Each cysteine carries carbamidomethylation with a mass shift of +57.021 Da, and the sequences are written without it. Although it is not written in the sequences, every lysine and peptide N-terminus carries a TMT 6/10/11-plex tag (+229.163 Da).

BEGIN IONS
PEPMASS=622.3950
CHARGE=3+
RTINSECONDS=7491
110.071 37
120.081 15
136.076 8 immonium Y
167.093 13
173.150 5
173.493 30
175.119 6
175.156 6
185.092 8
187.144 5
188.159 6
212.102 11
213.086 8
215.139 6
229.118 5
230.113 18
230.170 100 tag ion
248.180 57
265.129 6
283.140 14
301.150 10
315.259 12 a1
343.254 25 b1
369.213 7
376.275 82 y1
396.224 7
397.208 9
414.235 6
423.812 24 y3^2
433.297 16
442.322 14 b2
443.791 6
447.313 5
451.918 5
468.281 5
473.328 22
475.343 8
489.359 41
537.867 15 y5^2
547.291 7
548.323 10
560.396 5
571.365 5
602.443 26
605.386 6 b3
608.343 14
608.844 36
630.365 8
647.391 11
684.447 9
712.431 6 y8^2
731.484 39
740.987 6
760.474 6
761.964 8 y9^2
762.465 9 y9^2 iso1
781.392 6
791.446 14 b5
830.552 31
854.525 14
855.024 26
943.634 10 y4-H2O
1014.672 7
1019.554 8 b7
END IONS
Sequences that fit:
- IVYADIDLKK [high]
Mods: only the fixed ones
Calculated monoisotopic mass: 1864.1642 Da
Intensity explained: 34%
Cleavages seen: 6 of 9
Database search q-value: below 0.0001

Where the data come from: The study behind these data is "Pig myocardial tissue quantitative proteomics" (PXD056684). Source organism: Sus scrofa domesticus. Sample conditions: strain: Large White; material: myocardial tissue. Peptides were produced with trypsin as the protease. Instrument used: Orbitrap Fusion. Fragmentation used: HCD.